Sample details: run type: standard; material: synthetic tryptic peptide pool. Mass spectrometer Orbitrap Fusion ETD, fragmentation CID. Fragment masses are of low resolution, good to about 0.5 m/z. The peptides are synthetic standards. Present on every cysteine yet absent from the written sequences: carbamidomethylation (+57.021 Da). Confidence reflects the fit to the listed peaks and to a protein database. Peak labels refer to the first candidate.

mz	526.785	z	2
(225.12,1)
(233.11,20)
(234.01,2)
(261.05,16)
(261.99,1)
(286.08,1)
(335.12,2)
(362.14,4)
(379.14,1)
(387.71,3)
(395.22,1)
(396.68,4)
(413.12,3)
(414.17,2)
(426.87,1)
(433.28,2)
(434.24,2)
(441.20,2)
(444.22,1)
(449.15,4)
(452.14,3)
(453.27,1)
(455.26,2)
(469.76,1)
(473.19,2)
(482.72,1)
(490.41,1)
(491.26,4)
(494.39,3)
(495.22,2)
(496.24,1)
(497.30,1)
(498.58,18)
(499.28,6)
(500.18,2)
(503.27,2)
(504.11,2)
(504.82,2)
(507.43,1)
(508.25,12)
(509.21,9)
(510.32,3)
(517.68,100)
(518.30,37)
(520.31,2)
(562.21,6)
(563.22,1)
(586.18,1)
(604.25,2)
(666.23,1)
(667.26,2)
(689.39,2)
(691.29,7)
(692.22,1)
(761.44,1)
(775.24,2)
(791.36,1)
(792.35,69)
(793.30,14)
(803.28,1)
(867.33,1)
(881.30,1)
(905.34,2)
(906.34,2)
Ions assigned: a2 (233.11) | b2 (261.05) | y3 (335.12) | b3 (362.14) | y7-H2O++ (387.71) | y7++ (396.68) | y4 (449.15) | b4 (491.26) | p-H2O++ (517.68) | y5 (562.21) | y5 isotope (563.22) | y6 (691.29) | y6 isotope (692.22) | y7 (792.35) | y7 isotope (793.30) | y8 (905.34)
What it could be:
1. FLTELNSTK	99%
Theoretical neutral mass: 1051.5550 Da; Matched intensity: 63%; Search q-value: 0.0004; Measured neutral mass: 1051.555 Da; Termini: one end was not made by the enzyme; Stretches of unproven order: S7-K9